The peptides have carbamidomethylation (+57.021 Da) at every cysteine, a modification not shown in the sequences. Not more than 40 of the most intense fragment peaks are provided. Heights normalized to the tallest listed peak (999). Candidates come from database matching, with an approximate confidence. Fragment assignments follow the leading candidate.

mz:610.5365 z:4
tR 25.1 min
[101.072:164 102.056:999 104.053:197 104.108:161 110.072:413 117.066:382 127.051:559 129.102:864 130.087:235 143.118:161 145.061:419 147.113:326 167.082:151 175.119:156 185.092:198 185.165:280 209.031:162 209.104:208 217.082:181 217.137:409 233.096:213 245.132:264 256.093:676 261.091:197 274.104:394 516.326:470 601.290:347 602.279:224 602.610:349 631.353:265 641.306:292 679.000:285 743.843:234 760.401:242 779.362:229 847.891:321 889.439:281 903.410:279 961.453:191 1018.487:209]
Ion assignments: 101.072 [Q immonium], 102.056 [E immonium], 104.053 [M immonium], 110.072 [H immonium], 117.066 [a2], 127.051 [b2-H2O], 129.102 [y1-H2O], 130.087 [y1-NH3], 145.061 [b2], 147.113 [y1], 209.104 [internal-HA], 217.082 [internal-SE], 217.137 [internal-ML-CO], 233.096 [internal-EM-CO], 245.132 [internal-ML], 256.093 [b3-H2O], 261.091 [internal-EM], 274.104 [b3], 516.326 [y4], 602.279 [y10-NH3 2+], 631.353 [y5], 641.306 [y16 3+], 679.000 [y17 3+], 743.843 [y12 2+], 760.401 [y6], 779.362 [y13 2+], 847.891 [y14 2+], 889.439 [y7], 903.410 [y15-NH3 2+], 961.453 [y16 2+], 1018.487 [y8]
Suggested sequence: GSEMLVQHAHETTEEEDNRVK (almost certain)
Elemental formula: C99H159N31O39S
Calculated monoisotopic mass: 2438.1132 Da
Share of listed intensity explained: 84%
Neutral mass: 2438.117 Da

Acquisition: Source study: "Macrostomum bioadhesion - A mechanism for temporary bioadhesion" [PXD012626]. organism=Macrostomum lignano. The sample: strain: DV1. Digestion protease: trypsin. Peptides were fragmented with HCD and the spectra were recorded on Q Exactive.